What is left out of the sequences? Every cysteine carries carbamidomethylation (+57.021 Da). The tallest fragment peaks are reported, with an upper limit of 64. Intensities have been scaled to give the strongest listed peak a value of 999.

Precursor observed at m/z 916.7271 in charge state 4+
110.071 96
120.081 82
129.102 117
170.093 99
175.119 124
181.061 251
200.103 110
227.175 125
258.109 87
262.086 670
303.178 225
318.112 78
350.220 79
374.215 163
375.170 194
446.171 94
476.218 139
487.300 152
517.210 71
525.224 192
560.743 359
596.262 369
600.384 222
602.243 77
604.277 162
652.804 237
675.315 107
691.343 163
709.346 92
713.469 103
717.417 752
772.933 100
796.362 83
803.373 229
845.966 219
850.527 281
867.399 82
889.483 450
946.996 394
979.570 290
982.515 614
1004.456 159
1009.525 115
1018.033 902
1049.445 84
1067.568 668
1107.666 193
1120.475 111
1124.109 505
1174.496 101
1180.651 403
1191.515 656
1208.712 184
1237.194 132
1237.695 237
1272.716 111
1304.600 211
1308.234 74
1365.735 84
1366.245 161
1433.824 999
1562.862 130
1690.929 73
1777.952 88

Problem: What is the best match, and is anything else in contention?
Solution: {"NM(+15.99)ITGAAQMDAAILLVAADSGAEPQTKEHLLLAQR": "near certain, 99%"}

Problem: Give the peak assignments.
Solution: 175.119 y1+, 303.178 y2+, 374.215 y3+, 487.300 y4+, 600.384 y5+, 713.469 y6+, 850.527 y7+, 979.570 y8+, 1107.666 y9+, 1208.712 y10+, 1433.824 y12+, 717.417 y12++, 1562.862 y13+, 1690.929 y15+, 845.966 y15++, 1777.952 y16+, 889.483 y16++, 946.996 y17++, 982.515 y18++, 1018.033 y19++, 1067.568 y20++, 1124.109 y21++, 1180.651 y22++, 1237.194 y23++, 1272.716 y24++, 1308.234 y25++, 1365.735 y26++, 262.086 b2+, 375.170 b3+, 476.218 b4+, 604.277 b6+, 675.315 b7+, 803.373 b8+, 1049.445 b10+, 1120.475 b11+, 1191.515 b12+, 1304.600 b13+, 772.933 y13-H2O++, 1009.525 y19-NH3++, 1174.496 b12-NH3+, 200.103 internal AQ, 227.175 internal IL, 258.109 internal DAA, 318.112 internal MDA, 446.171 internal AQMD, 110.071 Imm-H, 1237.695 y23++ M+1, 1366.245 y26++ M+1

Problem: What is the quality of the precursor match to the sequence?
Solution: Calculated m/z 916.7263 implies an error of +0.9 ppm.